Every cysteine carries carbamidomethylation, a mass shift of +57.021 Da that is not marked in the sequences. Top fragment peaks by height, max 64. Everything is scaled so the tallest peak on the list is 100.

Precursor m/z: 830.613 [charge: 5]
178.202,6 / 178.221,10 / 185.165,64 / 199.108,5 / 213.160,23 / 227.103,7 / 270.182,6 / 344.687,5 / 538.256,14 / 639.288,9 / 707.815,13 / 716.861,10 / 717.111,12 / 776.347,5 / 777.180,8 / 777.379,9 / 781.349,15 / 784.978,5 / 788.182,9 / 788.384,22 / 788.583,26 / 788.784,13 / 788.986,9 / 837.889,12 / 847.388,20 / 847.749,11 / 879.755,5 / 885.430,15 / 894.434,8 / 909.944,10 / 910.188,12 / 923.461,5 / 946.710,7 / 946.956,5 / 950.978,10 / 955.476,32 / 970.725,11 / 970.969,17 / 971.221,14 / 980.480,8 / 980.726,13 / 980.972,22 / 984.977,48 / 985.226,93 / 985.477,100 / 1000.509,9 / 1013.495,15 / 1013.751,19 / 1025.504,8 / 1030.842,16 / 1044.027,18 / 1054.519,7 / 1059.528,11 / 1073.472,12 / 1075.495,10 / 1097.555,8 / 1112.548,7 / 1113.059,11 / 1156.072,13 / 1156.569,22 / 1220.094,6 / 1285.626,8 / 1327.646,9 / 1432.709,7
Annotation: y5(2+) 344.69, y9 1075.50, y9(2+) 538.26, y11(2+) +SD 639.29, y12(2+) +H 707.82, y13(2+) +F 781.35, y14(2+) +L 837.89, y15(2+) +I 894.43, y16(2+) +L 950.98, y17(2+) +V 1000.51, y18(2+) +S 1044.03, y19(2+) +H 1112.55, y20(2+) +S 1156.07, y21(2+) +Q 1220.09, y23(2+) +NT 1327.65, y23(3+) 885.43, y25(2+) +PI 1432.71, y25(3+) 955.48, y27(3+) +PE 1030.84, y28(3+) +A 1054.52, y35(5+) 788.18, b2 +VL 213.16, b3 +G 270.18, b10 1059.53, b11 +P 1156.57, b12 +E 1285.63, a2 185.17, y35(5+) M+1 788.38, y35(5+) M+2 788.58, y35(5+) M+3 788.78, y19(2+) M+1 1113.06
Top hit: VLGPFCGEKAPEPINTQSHSVLILFHSDNSGENRGWR (99%)
Monoisotopic mass: 4148.0286 Da
Intensity explained: 45%
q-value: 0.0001
Order not fixed by the main ion series: V1-L2, P4-K9, P13-I14, N15-T16, S27-D28, N29-E32, N33-R37

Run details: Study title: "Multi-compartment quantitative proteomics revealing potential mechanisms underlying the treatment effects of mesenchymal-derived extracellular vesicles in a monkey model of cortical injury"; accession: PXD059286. Material from Macaca mulatta was analysed. Proteolysis was carried out with trypsin. MS/MS on Orbitrap Fusion Lumos, fragmentation by HCD.